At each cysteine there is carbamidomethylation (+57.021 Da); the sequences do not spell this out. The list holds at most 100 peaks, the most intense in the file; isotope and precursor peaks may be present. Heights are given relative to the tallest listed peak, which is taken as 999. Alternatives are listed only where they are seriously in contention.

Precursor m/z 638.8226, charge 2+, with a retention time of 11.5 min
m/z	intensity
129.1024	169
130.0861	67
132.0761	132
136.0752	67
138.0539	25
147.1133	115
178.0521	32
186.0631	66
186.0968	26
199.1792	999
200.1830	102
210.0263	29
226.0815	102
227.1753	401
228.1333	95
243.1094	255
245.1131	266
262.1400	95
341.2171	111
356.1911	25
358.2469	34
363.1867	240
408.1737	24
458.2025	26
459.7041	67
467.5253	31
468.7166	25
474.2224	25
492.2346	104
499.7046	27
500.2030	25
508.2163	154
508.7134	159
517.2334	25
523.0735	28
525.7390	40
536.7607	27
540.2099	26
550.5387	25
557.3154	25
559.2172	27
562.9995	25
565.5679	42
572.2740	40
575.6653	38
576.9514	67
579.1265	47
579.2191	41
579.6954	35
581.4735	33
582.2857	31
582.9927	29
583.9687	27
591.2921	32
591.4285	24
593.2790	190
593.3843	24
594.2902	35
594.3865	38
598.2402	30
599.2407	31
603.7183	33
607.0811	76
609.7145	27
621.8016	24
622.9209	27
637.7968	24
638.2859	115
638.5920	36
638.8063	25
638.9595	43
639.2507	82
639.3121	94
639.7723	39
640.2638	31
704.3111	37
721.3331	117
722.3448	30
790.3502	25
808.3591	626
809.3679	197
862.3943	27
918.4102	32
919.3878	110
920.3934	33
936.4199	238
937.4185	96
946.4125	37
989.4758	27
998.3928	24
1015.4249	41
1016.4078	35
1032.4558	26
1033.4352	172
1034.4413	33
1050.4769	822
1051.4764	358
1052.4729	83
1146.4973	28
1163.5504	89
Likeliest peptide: LLNQSQTETDK
Certainty: confident
PTMs: none
Elemental formula: C52H89N15O22
Mass error: -0.0 ppm
Intensity explained: 71%
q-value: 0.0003
From protein: Oligopeptide-binding protein OppA (oppA, P24141)
Species: Bacillus subtilis
Order not shown by the fragments: none
Assignments: 199.1792: a2; 1050.4769: y9; 808.3591: y7; 227.1753: b2; 1051.4764: y9 iso1; 245.1131: y2-NH3; 243.1094: internal-NQ; 363.1867: y3; 936.4199: y8; 809.3679: y7 iso1; 593.2790: y5; 1033.4352: y9-NH3; 129.1024: y1-H2O; 721.3331: y6; 147.1133: y1; 341.2171: b3; 919.3878: y8-NH3; 492.2346: y4; 200.1830: a2 iso1; 937.4185: y8 iso1; 228.1333: internal-LN; 262.1400: y2; 1163.5504: y10; 1052.4729: y9 iso2; 130.0861: y1-NH3; 459.7041: y8-H2O++; 525.7390: y9++; 704.3111: y6-NH3; 1034.4413: y9-NH3 iso1; 920.3934: y8-NH3 iso1; 918.4102: y8-H2O; 582.2857: y10++; 458.2025: internal-NQSQ; 1032.4558: y9-H2O; 517.2334: y9-NH3++; 474.2224: y4-H2O; 468.7166: y8++; 790.3502: y7-H2O; 356.1911: internal-LNQ

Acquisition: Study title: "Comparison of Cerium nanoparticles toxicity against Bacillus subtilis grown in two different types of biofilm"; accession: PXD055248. Sample source (organism): Bacillus subtilis. The study compares the proteome of Bacillus subtilis grown in two biofilm modes, pellicle biofilm and swarming, and the bacterial response to cerium oxide and SiO2 nanoparticles at high and low concentrations in each mode. Shotgun proteomics was used to find differences linked to growth mode, such as sporulation, and to nanoparticle exposure, such as iron homeostasis. The sample: strain: NCIB3610. Peptides were generated by digestion with trypsin. For these measurements the instrument was Q Exactive.